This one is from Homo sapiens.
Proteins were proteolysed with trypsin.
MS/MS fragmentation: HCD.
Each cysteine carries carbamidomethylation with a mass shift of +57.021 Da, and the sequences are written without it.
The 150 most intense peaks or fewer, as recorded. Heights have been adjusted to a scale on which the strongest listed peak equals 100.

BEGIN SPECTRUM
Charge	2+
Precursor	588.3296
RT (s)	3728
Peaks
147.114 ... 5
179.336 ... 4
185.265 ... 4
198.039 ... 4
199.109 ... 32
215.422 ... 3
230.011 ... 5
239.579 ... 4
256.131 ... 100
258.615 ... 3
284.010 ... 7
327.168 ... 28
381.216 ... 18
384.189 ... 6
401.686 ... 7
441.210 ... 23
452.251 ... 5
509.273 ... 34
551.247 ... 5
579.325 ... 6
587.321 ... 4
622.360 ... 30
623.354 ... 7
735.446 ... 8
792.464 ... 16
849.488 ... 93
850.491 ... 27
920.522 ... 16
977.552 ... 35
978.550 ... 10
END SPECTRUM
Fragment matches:
y1 +K: 147.114
y3 +SF: 381.216
y4 +A: 452.251
y5 +G: 509.273
y6 +L: 622.360
y7 +L: 735.446
y8 +G: 792.464
y9 +G: 849.488
y10 +A: 920.522
y11 +G: 977.552
b2 +(+42.01)-GV: 199.109
b3 +G: 256.131
b4 +A: 327.168
b5 +G: 384.189
b6 +G: 441.210
p-18(2+): 579.325
y9 13C: 850.491
y11 13C: 978.550
Match: (+42.01)-GVGAGGLLGASFK - almost certain, 99%
Mods: acetylation on the N-terminus
Elemental formula: C53H86N14O16
Calculated mass: 1174.6346 Da
Precursor error: +8.5 ppm
Explained intensity: 90%
Backbone bonds with an ion: 10 of 12